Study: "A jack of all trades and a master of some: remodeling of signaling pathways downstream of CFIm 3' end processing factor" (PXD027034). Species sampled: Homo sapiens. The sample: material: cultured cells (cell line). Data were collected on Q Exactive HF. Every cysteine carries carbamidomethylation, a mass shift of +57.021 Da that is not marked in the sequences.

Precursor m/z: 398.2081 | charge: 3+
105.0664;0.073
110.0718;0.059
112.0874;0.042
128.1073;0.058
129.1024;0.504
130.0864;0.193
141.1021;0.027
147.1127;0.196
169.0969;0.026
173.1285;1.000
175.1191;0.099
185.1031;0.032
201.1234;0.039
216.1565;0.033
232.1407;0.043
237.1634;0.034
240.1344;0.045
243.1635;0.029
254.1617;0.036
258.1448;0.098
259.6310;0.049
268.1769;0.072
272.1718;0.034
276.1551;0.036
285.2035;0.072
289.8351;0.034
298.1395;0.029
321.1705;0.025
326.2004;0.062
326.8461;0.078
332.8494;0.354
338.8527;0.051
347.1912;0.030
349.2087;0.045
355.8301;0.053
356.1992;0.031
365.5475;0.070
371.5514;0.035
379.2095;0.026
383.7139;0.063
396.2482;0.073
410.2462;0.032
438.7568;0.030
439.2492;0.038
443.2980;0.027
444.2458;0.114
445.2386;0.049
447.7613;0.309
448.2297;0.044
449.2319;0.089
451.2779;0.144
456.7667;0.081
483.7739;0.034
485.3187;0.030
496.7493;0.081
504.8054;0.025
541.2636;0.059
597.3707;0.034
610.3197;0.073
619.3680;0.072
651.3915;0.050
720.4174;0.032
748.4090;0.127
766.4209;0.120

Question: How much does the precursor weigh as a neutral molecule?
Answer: 1191.602 Da [(m/z − 1.00728) × 3].

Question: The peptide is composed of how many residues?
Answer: 10 residues long.

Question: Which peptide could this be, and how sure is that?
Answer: SIKRPS[Phospho]PAEK [99%]

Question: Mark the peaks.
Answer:
y1	147.1127
y2	276.1551
y3	347.1912
y4	444.2458
y8^2+	496.7493
b2	201.1234
b4	485.3187
b4^2+	243.1635
y1-H2O	129.1024
y1-NH3	130.0864
y2-H2O	258.1448
y6-H3PO4	610.3197
y7-H3PO4	766.4209
y7-H3PO4^2+	383.7139
y8-H3PO4^2+	447.7613
b6-H3PO4	651.3915
b6-H3PO4^2+	326.2004
b8-H3PO4^2+	410.2462
a2	173.1285
p-H3PO4^3+	365.5475
int(PA-CO)	141.1021
int(PA)	169.0969
int(RP)	254.1617
int(KR)	285.2035
int(PAE)	298.1395
imm R-NH3	112.0874

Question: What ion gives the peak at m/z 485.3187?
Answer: The peak at m/z 485.3187 is b4: the first 4 residues (SIKR), charge 1+.